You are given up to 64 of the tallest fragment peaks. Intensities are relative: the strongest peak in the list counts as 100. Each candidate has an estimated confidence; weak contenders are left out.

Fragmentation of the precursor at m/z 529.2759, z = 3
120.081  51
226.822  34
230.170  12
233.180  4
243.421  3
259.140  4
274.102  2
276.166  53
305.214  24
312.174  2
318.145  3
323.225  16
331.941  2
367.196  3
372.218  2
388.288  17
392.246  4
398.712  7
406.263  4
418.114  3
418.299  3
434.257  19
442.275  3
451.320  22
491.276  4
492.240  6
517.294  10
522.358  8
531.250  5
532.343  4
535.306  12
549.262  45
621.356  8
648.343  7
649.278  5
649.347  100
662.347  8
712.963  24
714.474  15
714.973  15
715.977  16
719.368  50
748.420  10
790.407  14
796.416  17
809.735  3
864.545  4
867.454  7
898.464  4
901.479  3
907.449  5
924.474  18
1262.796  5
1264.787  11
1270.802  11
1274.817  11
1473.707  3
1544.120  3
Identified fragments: y2+ 276.17, y4+ 492.24, y5+ 549.26, y6+ 662.35, y7+ 719.37, y8+ 790.41, b1+ 434.26, b2+ 535.31, b3+ 649.35, b4+ 796.42, b5+ 867.45, b6+ 924.47, y2-NH3+ 259.14, y5-H2O+ 531.25, b2-H2O+ 517.29, b6-NH3+ 907.45, a1+ 406.26, a3+ 621.36, int. GTD 274.10, immonium F 120.08, tag ion 305.21
Top hit: [TMTpro]-ETNFAGIGTDTR (confidence 99%)
Mods: a TMTpro tag on the N-terminus | Calculated monoisotopic mass: 1584.8068 Da | Intensity explained: 60% | Bond coverage: 9 of 11 | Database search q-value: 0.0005 | Source protein: UDP-N-acetylmuramoyl-tripeptide--D-alanyl-D-alanine ligase (murF, Q6MIF5) | Measured neutral mass: 1584.806 Da | Order not shown by the fragments: T9-D10, T11-R12

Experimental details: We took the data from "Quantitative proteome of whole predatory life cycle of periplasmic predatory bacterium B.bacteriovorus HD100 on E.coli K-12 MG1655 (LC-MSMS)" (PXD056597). Species: Bdellovibrio bacteriovorus HD100. Sample details: strain: HD100 and K-12 MG1655; material: cell pellet; genotype: wild type; medium: Ca/HEPES buffer. The proteins had been digested by trypsin. Spectra were acquired on Orbitrap Fusion Lumos.